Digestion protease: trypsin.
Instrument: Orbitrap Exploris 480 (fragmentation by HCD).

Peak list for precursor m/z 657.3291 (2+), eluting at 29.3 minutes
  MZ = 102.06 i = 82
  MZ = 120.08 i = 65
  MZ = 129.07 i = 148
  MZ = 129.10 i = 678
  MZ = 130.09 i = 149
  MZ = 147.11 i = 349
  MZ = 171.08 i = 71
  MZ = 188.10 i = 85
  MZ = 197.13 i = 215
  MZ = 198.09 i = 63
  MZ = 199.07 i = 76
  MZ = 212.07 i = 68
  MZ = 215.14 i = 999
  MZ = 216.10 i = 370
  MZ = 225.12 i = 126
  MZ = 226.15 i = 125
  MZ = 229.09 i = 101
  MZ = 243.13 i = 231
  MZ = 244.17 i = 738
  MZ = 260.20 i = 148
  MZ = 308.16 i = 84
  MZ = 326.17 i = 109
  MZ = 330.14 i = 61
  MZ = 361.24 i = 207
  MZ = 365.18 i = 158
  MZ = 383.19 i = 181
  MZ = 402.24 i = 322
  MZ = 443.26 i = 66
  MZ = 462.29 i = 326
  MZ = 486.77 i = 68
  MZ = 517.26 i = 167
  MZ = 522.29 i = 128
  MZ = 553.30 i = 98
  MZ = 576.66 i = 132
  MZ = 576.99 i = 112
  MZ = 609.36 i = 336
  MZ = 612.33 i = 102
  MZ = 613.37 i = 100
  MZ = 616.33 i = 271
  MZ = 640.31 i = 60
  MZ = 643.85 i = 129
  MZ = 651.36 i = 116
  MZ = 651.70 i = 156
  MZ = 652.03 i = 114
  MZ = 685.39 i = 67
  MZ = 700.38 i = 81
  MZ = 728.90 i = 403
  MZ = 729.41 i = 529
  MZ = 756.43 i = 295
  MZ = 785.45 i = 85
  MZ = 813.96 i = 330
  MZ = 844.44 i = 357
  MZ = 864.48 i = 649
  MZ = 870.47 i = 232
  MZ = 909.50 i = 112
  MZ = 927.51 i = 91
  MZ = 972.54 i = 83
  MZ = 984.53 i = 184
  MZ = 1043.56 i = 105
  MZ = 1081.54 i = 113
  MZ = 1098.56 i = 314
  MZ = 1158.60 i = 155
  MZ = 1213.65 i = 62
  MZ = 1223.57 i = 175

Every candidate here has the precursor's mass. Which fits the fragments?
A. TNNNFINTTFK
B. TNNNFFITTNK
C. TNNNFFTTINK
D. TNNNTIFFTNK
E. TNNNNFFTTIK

TNNNNFFTTIK, labeled E.

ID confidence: near certain
Fragment ions: 120.08 Imm-F | 129.10 y1-H2O | 130.09 y1-NH3 | 147.11 y1 | 188.10 a2 | 198.09 b2-H2O | 199.07 b2-NH3 | 216.10 b2 | 260.20 y2 | 330.14 b3 | 361.24 y3 | 462.29 y4 | 609.36 y5 | 756.43 y6 | 870.47 y7 | 1081.54 y9-NH3 | 1098.56 y9
Apparently also in the isolation window: ELTGLGLKDAKDIVDSAPK [z=3] - 243.13 b2 | 244.17 y2 | 402.24 y4 | 517.26 y5 | 616.33 y6 | 844.44 y8 | 972.54 y9 | 1158.60 y11